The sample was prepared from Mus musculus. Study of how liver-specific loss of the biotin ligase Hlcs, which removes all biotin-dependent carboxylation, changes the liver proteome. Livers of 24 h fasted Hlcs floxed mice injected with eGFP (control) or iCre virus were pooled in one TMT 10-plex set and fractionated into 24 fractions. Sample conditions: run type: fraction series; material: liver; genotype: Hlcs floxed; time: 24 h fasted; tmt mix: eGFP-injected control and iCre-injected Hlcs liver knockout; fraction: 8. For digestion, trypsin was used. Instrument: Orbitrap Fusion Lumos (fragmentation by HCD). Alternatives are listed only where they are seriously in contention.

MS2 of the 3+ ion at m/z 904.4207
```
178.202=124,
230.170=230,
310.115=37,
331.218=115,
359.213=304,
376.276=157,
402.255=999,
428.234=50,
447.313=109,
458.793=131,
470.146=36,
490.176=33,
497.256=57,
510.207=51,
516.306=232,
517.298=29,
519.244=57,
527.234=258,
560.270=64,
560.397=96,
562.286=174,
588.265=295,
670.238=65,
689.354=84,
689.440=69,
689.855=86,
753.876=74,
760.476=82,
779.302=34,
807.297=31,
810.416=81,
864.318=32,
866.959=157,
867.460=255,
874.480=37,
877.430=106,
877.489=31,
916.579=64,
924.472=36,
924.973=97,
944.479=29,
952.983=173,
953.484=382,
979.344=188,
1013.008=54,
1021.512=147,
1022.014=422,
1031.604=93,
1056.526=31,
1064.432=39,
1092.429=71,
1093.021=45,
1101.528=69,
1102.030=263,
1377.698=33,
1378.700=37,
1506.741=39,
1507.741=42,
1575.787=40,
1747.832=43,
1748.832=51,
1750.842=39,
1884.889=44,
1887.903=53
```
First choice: [+229.1629]-EC[+47.9847]C[+57.0215]HGDLLEC[+57.0215]ADDRAELAK[+229.1629] - 0.90
Modifications: a TMT 6/10/11-plex tag on the N-terminus, trioxidation on C2, carbamidomethylation on C3, carbamidomethylation on C10 and a TMT 6/10/11-plex tag on K19; Chemical formula: C103[13C]8H181N29[15N]2O41S3; Calculated mass: 2710.2402 Da; Precursor mass error: +0.0 ppm; Share of listed intensity explained: 55%; Source protein: Albumin (Alb, P07724); Location: 268-286; Precursor neutral mass: 2710.240 Da; Order taken from the database: C10-D12
Fragment assignments:
230.17 whole tag
310.12 int(HGD)
331.22 a1
359.21 b1
376.28 y1
447.31 y2
458.79 y6 2+
470.15 int(C[+57.0215]HGD)
490.18 b6 2+
510.21 b2
516.31 y7 2+
560.40 y3
670.24 b3
689.35 y10 2+
689.44 y4
689.86 y10 2+ isotope
753.88 y11 2+
760.48 y5
779.30 a4
807.30 b4
810.42 y12 2+
864.32 b5
866.96 y13 2+
867.46 y13 2+ isotope
916.58 y6
924.47 y14 2+
952.98 y15 2+
953.48 y15 2+ isotope
979.34 b6
1013.01 y16-NH3 2+
1021.51 y16 2+
1031.60 y7
1064.43 a7
1092.43 b7
1093.02 y17-NH3 2+
1101.53 y17 2+
1377.70 y10
1378.70 y10 isotope
1506.74 y11
1507.74 y11 isotope